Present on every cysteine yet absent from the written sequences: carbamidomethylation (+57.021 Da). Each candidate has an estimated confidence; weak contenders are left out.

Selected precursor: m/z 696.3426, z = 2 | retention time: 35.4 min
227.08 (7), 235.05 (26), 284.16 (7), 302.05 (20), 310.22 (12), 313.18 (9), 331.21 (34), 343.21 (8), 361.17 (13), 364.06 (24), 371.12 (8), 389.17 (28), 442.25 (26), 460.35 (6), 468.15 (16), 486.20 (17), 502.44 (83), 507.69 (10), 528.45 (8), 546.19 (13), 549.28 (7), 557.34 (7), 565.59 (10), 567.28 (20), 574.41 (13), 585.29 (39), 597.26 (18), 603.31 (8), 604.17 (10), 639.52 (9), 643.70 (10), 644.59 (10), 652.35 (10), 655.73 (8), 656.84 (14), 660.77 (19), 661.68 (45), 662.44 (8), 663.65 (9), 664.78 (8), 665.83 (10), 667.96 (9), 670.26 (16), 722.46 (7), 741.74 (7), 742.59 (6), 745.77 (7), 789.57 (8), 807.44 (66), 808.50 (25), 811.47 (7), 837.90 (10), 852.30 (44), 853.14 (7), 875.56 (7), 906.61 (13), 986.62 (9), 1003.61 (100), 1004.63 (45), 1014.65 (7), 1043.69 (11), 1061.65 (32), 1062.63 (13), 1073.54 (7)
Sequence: [Formyl]-SEGSPVLPHEPSK [0.90]
Molecular formula: C60H94N16O22
Calculated monoisotopic mass: 1390.6729 Da
Mass error: -1.6 ppm
Intensity explained: 60%
Bond coverage: 8 of 12
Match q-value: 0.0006
Measured neutral mass: 1390.671 Da
Peak assignments:
227.08: b2-H2O
284.16: b3-H2O
302.05: b3
313.18: y3-H2O
331.21: y3
361.17: a4
371.12: b4-H2O
389.17: b4
442.25: y4-H2O
460.35: y4
468.15: b5-H2O
486.20: b5
502.44: y9^2
557.34: a6
567.28: b6-H2O
574.41: y11^2
585.29: b6
597.26: y5
789.57: y7-H2O
807.44: y7
808.50: y7+i
906.61: y8
1003.61: y9
1004.63: y9+i
1061.65: b10
1062.63: b10+i
1073.54: y10-NH3

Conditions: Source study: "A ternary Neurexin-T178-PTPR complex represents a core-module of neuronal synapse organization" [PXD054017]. Species listed for the study: Mus musculus and Rattus norvegicus. Sample details: material: brain membrane fraction; treatment: affinity purification with anti-RTN4R; method: Orbitrap Elite, CID top10. Digestion enzyme: trypsin. Fragment tolerance: 0.5 m/z.